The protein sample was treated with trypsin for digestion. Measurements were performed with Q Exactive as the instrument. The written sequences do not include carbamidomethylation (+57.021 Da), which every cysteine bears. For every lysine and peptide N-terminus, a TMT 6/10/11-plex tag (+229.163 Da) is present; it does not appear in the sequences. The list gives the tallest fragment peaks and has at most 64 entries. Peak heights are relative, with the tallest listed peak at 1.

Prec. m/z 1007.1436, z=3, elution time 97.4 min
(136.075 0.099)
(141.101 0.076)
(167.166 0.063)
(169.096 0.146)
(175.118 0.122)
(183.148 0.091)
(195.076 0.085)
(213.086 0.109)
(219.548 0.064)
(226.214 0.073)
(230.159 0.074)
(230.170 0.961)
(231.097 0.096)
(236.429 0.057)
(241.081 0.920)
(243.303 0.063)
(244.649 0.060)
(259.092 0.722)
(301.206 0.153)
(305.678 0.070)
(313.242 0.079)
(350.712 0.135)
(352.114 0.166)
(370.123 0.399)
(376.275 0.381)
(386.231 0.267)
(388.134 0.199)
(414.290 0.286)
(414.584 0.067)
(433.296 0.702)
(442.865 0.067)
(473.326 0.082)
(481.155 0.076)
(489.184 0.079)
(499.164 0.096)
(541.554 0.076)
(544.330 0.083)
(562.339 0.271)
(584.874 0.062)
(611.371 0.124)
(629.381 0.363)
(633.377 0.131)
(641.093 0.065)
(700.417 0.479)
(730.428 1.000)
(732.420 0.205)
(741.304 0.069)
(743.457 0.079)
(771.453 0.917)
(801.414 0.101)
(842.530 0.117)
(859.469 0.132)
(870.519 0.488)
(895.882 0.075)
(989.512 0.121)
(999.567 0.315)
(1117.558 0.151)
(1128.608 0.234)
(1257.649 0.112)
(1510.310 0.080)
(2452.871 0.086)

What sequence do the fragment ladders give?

The precursor at m/z 1007.1436, charge 3+, has a neutral mass of 3018.409 Da.

In the y series, reading runs from the C-terminus and begins at water plus a proton (19.018):
y1 376.275: +357.257 = K(+229.16)
y2 433.296: +57.021 = G
y3 562.339: +129.043 = perhaps E
y4 633.377: +71.038 = A
y5 730.428: +97.051 = P
y6 859.469: +129.041 = E
y8 1117.558: +258.089 = perhaps E + E
Interval from the last y ion to the full peptide (MH+): 1901.86 = an unread stretch

From the N-terminus, the b series, with one proton (1.007) as its origin:
b1 301.206: +300.199 = A with the terminal +229.16
b2 414.290: +113.084 = L/I
b4 629.381: +215.091 = a gap, perhaps N + T, or Q + S
b5 700.417: +71.036 = A
b6 771.453: +71.036 = A
b7 870.519: +99.066 = V
b8 999.567: +129.048 = E
b9 1128.608: +129.041 = E
b10 1257.649: +129.041 = E

Across the two ladders, b 1257.649 to the complement of y 1117.558: 645.22 = an unread stretch

Putting the steps together: AL[215.091]AAVEEE[645.22][258.089]EPA[129.043]GK. This is not a full sequence. Mass does not tell L from I, so L stands for either.

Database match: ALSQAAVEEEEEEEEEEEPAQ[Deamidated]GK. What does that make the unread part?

215.091 Da is SQ, whose residues add up to 215.091.
645.22 Da is EEEEE, whose residues add up to 645.213.
258.089 Da is EE, whose residues add up to 258.085.
129.043 Da is Q[Deamidated], whose residues add up to 129.043.
Its calculated mass is 3018.408 Da, and the precursor gives 3018.409.

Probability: 99%
Fragment annotation: 730.428 (y5); 230.170 (whole tag); 241.081 (int. EE-H2O); 771.453 (b6); 259.092 (int. EE); 433.296 (y2); 870.519 (b7); 700.417 (b5); 370.123 (int. EEE-H2O); 376.275 (y1); 629.381 (b4); 999.567 (b8); 414.290 (b2); 562.339 (y3); 1128.608 (b9); 388.134 (int. EEE); 301.206 (b1); 1117.558 (y8); 169.096 (int. PA); 859.469 (y6); 633.377 (y4); 611.371 (b4-H2O); 842.530 (a7); 1257.649 (b10); 231.097 (int. EE-CO); 544.330 (y3-H2O); 473.326 (a3); 743.457 (a6); 141.101 (int. PA-CO)